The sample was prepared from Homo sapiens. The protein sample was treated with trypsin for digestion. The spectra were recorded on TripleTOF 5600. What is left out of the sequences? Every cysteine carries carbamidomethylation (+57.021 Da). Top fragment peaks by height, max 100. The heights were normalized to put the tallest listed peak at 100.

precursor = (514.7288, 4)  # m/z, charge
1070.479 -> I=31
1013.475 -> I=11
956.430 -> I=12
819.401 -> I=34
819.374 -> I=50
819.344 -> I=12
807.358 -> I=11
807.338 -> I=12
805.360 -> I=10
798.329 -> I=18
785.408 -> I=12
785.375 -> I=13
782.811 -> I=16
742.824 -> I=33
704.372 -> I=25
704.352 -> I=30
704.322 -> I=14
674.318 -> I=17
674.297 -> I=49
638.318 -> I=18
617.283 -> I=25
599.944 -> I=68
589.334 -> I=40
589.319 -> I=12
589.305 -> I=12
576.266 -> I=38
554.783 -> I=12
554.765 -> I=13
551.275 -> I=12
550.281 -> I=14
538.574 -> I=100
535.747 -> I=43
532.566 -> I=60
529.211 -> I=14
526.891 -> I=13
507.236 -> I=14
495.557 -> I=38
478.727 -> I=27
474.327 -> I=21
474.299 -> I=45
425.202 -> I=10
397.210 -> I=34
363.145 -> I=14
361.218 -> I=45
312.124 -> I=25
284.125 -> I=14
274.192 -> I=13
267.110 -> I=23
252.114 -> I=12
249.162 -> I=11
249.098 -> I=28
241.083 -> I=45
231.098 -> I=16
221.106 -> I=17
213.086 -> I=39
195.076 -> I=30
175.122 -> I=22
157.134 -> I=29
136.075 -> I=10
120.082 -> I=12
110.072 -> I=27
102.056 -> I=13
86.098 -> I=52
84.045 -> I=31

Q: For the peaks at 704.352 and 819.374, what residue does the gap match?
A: Gap 115.022: aspartate (D), residue mass 115.027.

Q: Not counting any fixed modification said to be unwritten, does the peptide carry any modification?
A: Nope.

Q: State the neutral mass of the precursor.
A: 2054.886 Da [(m/z − 1.00728) × 4].

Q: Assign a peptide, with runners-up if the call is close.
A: EEAIEHNYGGHDDDLSVR
Posterior probability: 99%

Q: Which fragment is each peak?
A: y1 at 175.122, y2 at 274.192, y3 at 361.218, y4 at 474.299, y5 at 589.334, y6 at 704.352, y7 at 819.374, y8 at 956.430, y8++ at 478.727, y9 at 1013.475, y9++ at 507.236, y10 at 1070.479, y10++ at 535.747, y11++ at 617.283, y12++ at 674.297, y13++ at 742.824, y13+++ at 495.557, y14++ at 807.358, y14+++ at 538.574, y15+++ at 576.266, y16+++ at 599.944, b2-H2O at 241.083, b3-H2O at 312.124, b4-H2O at 425.202, b7-H2O at 805.360, b14-H2O++ at 782.811, a1 at 102.056, a2 at 231.098, int. EH-H2O at 249.098, int. EH at 267.110, imm. E-H2O at 84.045, imm. L/I at 86.098, imm. H at 110.072, imm. Y at 136.075

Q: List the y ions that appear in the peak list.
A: y1, y2, y3, y4, y5, y6, y7, y8, y9, y10, y11, y12, y13, y14, y15 and y16.